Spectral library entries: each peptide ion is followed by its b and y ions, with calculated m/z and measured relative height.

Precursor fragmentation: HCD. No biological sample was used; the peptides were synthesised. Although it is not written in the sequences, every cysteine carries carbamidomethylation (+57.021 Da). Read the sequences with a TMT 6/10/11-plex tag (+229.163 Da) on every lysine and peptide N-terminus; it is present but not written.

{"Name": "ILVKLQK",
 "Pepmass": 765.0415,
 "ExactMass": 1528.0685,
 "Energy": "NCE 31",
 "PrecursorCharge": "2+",
 "msms": [[343.254,79.00,"b1"],[376.276,52.00,"y1"],[456.338,56.98,"b2"],[456.836,5.00,"b4^2"],[487.842,16.00,"y4^2"],[504.334,38.99,"y2"],[513.378,4.00,"b5^2"],[537.376,11.00,"y5^2"],[555.407,45.00,"b3"],[577.407,24.00,"b6^2"],[593.918,58.98,"y6^2"],[617.418,41.99,"y3"],[912.665,43.99,"b4"],[974.676,56.98,"y4"],[1025.749,31.01,"b5"],[1073.745,52.00,"y5"],[1153.807,37.01,"b6"],[1186.829,100.00,"y6"]]}

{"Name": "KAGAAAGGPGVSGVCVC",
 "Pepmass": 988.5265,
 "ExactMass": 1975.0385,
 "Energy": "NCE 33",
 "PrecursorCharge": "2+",
 "msms": [[179.048,45.00,"y1"],[278.117,42.99,"y2"],[438.148,60.99,"y3"],[521.824,39.99,"b8^2"],[537.216,3.00,"y4"],[570.351,5.00,"b9^2"],[587.428,26.00,"b1"],[594.237,3.00,"y5"],[598.861,100.00,"b10^2"],[648.395,99.02,"b11^2"],[658.465,12.00,"b2"],[681.269,9.00,"y6"],[691.911,56.98,"b12^2"],[715.487,6.00,"b3"],[720.422,77.98,"b13^2"],[769.956,56.98,"b14^2"],[780.338,1.00,"y7"],[786.524,15.00,"b4"],[849.972,41.99,"b15^2"],[857.561,22.00,"b5"],[899.506,12.00,"b16^2"],[928.598,25.00,"b6"],[934.412,9.00,"y9"],[985.620,18.01,"b7"],[991.434,3.00,"y10"],[1042.641,32.01,"b8"],[1048.455,2.00,"y11"],[1196.715,11.00,"b10"],[1295.784,15.00,"b11"],[1382.816,6.00,"b12"],[1439.837,5.00,"b13"],[1538.906,4.00,"b14"]]}

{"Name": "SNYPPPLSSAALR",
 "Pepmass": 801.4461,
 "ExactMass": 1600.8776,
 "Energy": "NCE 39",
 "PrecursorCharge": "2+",
 "msms": [[175.119,37.99,"y1"],[288.203,4.00,"y2"],[317.202,33.01,"b1"],[359.240,5.00,"y3"],[407.743,3.00,"y8^2"],[430.277,4.00,"y4"],[431.245,93.99,"b2"],[456.269,13.00,"y9^2"],[504.795,5.00,"y10^2"],[517.309,5.00,"y5"],[586.327,1.00,"y11^2"],[594.308,100.00,"b3"],[604.341,9.00,"y6"],[691.361,15.00,"b4"],[717.425,3.00,"y7"],[788.414,2.00,"b5"],[814.478,15.00,"y8"],[911.531,38.99,"y9"],[998.551,4.00,"b7"],[1008.584,91.02,"y10"],[1085.583,2.00,"b8"],[1171.647,10.00,"y11"],[1243.652,2.00,"b10"],[1285.690,10.00,"y12"],[1314.689,2.00,"b11"],[1427.773,5.00,"b12"]]}

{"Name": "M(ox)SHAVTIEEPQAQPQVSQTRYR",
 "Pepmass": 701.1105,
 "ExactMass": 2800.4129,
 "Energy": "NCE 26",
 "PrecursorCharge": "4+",
 "msms": [[175.119,2.00,"y1"],[301.152,30.00,"b3^2"],[336.670,52.00,"b4^2"],[386.205,30.00,"b5^2"],[436.729,33.01,"b6^2"],[493.271,4.00,"b7^2"],[520.274,18.99,"y13^3"],[557.792,21.00,"b8^2"],[567.804,11.00,"y9^2"],[601.297,5.00,"b3"],[622.313,18.01,"b9^2"],[631.834,4.00,"y10^2"],[667.352,10.00,"y11^2"],[672.334,6.00,"b4"],[731.381,8.00,"y12^2"],[771.402,12.00,"b5"],[779.908,100.00,"y13^2"],[844.429,24.00,"y14^2"],[872.450,3.00,"b6"],[908.950,40.99,"y15^2"],[965.492,18.99,"y16^2"],[1016.016,35.01,"y17^2"],[1065.551,8.00,"y18^2"],[1101.069,2.00,"y19^2"],[1114.576,1.00,"b8"],[1134.601,1.00,"y9"],[1243.619,2.00,"b9"]]}

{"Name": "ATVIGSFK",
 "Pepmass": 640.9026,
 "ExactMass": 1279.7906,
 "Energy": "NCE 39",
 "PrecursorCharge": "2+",
 "msms": [[301.207,62.99,"b1"],[376.276,38.99,"y1"],[402.255,100.00,"b2"],[501.323,83.98,"b3"],[523.344,25.00,"y2"],[610.376,21.00,"y3"],[614.407,34.01,"b4"],[667.398,64.01,"y4"],[671.429,23.00,"b5"],[758.461,17.00,"b6"],[780.482,38.99,"y5"],[879.550,13.00,"y6"],[905.529,4.00,"b7"],[980.598,14.00,"y7"]]}

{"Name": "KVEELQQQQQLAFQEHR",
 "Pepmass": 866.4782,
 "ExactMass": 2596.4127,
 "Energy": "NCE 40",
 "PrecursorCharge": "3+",
 "msms": [[175.119,100.00,"y1"],[294.218,10.00,"b1^2"],[312.178,58.98,"y2"],[343.752,8.00,"b2^2"],[408.273,47.00,"b3^2"],[441.220,12.00,"y3"],[472.794,99.02,"b4^2"],[529.337,30.00,"b5^2"],[569.279,18.01,"y4"],[587.428,27.00,"b1"],[593.366,58.01,"b6^2"],[657.395,37.99,"b7^2"],[686.497,7.00,"b2"],[716.347,29.00,"y5"],[721.424,27.00,"b8^2"],[785.454,16.00,"b9^2"],[787.385,50.98,"y6"],[815.539,20.00,"b3"],[849.483,10.00,"b10^2"],[900.469,31.01,"y7"],[944.582,42.99,"b4"],[1028.527,32.01,"y8"],[1057.666,30.00,"b5"],[1156.586,27.00,"y9"],[1185.724,29.00,"b6"],[1284.644,15.00,"y10"],[1313.783,8.00,"b7"],[1412.703,9.00,"y11"]]}

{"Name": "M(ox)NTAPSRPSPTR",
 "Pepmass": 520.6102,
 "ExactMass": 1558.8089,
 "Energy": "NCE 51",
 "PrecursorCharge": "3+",
 "msms": [[175.119,100.00,"y1"],[187.113,2.00,"y3^2"],[276.167,4.00,"y2"],[279.156,4.00,"y5^2"],[357.206,13.00,"y6^2"],[377.206,9.00,"b1"],[449.249,9.00,"y8^2"],[460.251,15.00,"y4"],[484.767,27.00,"y9^2"],[491.249,7.00,"b2"],[535.291,3.00,"y10^2"],[557.304,93.02,"y5"],[592.296,12.00,"b3"],[663.333,2.00,"b4"],[800.437,5.00,"y7"],[897.490,3.00,"y8"]]}